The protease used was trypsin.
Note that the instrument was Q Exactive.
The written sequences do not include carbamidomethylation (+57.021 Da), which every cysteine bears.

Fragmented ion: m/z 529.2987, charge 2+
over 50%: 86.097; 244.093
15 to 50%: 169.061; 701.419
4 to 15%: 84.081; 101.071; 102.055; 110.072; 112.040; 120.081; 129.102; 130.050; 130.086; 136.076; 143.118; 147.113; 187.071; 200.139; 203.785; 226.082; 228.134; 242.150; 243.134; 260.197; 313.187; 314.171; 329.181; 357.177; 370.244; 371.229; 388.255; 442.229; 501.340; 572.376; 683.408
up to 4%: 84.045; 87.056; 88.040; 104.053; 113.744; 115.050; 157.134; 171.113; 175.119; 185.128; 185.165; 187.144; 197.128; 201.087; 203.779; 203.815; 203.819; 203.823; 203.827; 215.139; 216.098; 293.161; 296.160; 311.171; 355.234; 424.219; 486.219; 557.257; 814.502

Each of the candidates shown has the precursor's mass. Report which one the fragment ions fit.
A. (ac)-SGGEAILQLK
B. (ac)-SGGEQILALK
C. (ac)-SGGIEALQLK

C; (ac)-SGGIEALQLK.

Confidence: almost certain, 99%
Fragment annotation: imm(E-H2O) 84.045, imm(K-NH3) 84.081, imm(L/I) 86.097, GG-CO internal 87.056, imm(Q) 101.071, a1 102.055, GG internal 115.050, y1-H2O 129.102, b1 130.050, y1-NH3 130.086, GI-CO internal 143.118, y1 147.113, AL-CO internal 157.134, b2-H2O 169.061, GI internal 171.113, AL internal 185.128, b2 187.071, EA internal 201.087, IE-CO internal 215.139, a3 216.098, b3-H2O 226.082, GGI internal 228.134, LQ internal 242.150, IE internal 243.134, b3 244.093, y2 260.197, IEA-H2O internal 296.160, ALQ internal 313.187, IEA internal 314.171, a4 329.181, LQL internal 355.234, b4 357.177, y3-H2O 370.244, y3-NH3 371.229, y3 388.255, EALQ internal 442.229, b5 486.219, y4 501.340, b6 557.257, y5 572.376, y6-H2O 683.408, y6 701.419, y7 814.502